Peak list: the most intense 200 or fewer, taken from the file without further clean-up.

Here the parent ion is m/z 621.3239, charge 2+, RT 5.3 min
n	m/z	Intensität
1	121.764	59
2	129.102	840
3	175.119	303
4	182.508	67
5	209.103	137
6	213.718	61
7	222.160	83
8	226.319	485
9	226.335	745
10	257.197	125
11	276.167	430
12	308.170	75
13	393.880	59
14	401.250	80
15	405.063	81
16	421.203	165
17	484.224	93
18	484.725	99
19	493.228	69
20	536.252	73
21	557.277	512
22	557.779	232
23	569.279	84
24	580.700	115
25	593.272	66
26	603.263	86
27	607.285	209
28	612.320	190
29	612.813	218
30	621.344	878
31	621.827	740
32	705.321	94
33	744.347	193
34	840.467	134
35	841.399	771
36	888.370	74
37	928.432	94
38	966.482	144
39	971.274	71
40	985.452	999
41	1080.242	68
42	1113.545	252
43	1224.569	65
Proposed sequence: KKGSPHAMETR - 99%
PTMs: none; Mass error: -1.1 ppm; Explained intensity: 52%; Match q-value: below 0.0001; From protein: Prefoldin subunit 3 (Vbp1, A6KU95); Protein positions: 91-101; Protein's organism: Rattus norvegicus; Observed mass: 1240.633 Da
Assignments:
mz,ion
175.119,y1
276.167,y2
536.252,y4
607.285,y5
744.347,y6
841.399,y7
421.203,y7^2+
928.432,y8
985.452,y9
493.228,y9^2+
1113.545,y10
557.277,y10^2+
257.197,b2
401.250,b4
966.482,b9
484.224,y9-H2O^2+
612.320,parent-H2O^2+
612.813,parent-NH3^2+
209.103,internal HA
484.725,y9-H2O^2+ M+1
557.779,y10^2+ M+1

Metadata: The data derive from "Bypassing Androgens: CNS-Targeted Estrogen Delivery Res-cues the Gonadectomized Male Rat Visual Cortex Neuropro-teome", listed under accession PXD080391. Source species: Rattus norvegicus. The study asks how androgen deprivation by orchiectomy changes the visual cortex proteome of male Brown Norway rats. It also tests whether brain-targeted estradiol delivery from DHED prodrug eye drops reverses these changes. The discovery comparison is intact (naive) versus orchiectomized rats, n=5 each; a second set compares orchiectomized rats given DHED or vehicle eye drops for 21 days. Protein digestion was performed with trypsin. Instrument of acquisition: Orbitrap Exploris 480.